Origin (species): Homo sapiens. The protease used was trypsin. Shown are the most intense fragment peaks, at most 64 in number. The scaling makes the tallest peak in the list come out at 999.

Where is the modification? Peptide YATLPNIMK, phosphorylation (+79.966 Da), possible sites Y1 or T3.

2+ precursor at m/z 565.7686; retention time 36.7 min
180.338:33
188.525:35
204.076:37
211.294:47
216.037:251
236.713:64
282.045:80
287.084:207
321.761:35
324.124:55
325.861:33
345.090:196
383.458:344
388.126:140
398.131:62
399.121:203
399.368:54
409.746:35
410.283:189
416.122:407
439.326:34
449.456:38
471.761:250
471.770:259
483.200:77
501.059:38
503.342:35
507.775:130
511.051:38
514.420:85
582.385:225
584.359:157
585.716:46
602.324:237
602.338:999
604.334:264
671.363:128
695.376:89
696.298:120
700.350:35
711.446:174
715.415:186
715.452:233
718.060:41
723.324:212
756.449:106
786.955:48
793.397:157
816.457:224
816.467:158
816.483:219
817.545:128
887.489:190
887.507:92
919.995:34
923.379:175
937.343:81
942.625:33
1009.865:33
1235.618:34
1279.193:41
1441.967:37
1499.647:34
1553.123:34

The site that agrees with y7 at 816.467 and y8 at 887.507 is Y1 and not T3. The site is Y1: Y[Phospho]ATLPNIMK.

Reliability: near certain
Peak labels: 602.338 = y5 | 715.415 = y6 | 816.467 = y7 | 887.507 = y8 | 416.122 = b3 | 287.084 = a2 | 388.126 = a3